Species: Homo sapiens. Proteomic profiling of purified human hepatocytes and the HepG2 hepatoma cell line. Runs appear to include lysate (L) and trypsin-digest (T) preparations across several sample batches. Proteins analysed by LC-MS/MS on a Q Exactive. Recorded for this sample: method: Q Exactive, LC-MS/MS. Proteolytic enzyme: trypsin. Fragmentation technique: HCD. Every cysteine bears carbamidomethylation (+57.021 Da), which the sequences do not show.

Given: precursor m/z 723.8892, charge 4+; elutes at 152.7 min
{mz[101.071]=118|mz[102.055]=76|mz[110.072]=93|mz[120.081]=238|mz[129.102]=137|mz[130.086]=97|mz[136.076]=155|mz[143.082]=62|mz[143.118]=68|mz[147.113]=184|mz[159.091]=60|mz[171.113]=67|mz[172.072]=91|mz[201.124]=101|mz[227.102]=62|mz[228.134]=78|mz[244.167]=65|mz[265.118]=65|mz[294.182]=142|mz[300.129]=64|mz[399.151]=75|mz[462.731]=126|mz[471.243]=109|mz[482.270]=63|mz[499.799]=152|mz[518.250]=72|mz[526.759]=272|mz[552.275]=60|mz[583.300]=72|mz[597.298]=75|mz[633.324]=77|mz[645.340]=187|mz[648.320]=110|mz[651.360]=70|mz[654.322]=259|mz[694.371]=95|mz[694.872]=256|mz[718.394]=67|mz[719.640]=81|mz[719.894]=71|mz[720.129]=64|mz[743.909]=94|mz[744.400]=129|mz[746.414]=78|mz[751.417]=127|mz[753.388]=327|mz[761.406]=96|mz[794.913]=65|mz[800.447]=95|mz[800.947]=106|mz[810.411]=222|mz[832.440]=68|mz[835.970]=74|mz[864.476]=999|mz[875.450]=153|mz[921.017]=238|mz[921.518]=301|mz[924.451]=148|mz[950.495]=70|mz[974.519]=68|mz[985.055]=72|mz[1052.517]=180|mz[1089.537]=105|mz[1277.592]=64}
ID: RPLDDGVGNQLGALVHQRTVITEEFK
Assignment confidence: very strong, 99%
Next best: -
Modifications: none
Mass error: +0.8 ppm
Explained intensity: 71%
Protein match: Far upstream element-binding protein 3 (FUBP3, Q96I24)
Organism: Homo sapiens
Residues the ladder does not order: R1-D4, H16-E24
Fragment matches:
{mz[101.071]=118 Q immonium|mz[102.055]=76 E immonium|mz[110.072]=93 H immonium|mz[120.081]=238 F immonium|mz[129.102]=137 y1-H2O|mz[130.086]=97 y1-NH3|mz[136.076]=155 ?|mz[143.082]=62 ?|mz[143.118]=68 internal LG-CO|mz[147.113]=184 y1|mz[159.091]=60 ?|mz[171.113]=67 internal LG|mz[172.072]=91 internal GN|mz[201.124]=101 internal TV|mz[227.102]=62 ?|mz[228.134]=78 ?|mz[244.167]=65 ?|mz[265.118]=65 ?|mz[294.182]=142 y2|mz[300.129]=64 internal GNQ|mz[399.151]=75 ?|mz[462.731]=126 b9 2+|mz[471.243]=109 ?|mz[482.270]=63 b4|mz[499.799]=152 ?|mz[518.250]=72 b10-NH3 2+|mz[526.759]=272 b10 2+|mz[552.275]=60 ?|mz[583.300]=72 b11 2+|mz[597.298]=75 b5|mz[633.324]=77 ?|mz[645.340]=187 ?|mz[648.320]=110 ?|mz[651.360]=70 ?|mz[654.322]=259 b6|mz[694.371]=95 y11 2+|mz[694.872]=256 b14-H2O 2+|mz[718.394]=67 ?|mz[719.640]=81 precursor-NH3 4+|mz[719.894]=71 precursor-NH3 4+ isotope|mz[720.129]=64 ?|mz[743.909]=94 y12 2+|mz[744.400]=129 b15-H2O 2+|mz[746.414]=78 ?|mz[751.417]=127 ?|mz[753.388]=327 b7|mz[761.406]=96 ?|mz[794.913]=65 ?|mz[800.447]=95 y13 2+|mz[800.947]=106 y13 2+ isotope|mz[810.411]=222 b8|mz[832.440]=68 ?|mz[835.970]=74 y14 2+|mz[864.476]=999 y15 2+|mz[875.450]=153 ?|mz[921.017]=238 y16 2+|mz[921.518]=301 y16 2+ isotope|mz[924.451]=148 b9|mz[950.495]=70 ?|mz[974.519]=68 ?|mz[985.055]=72 y17 2+|mz[1052.517]=180 b10|mz[1089.537]=105 ?|mz[1277.592]=64 ?}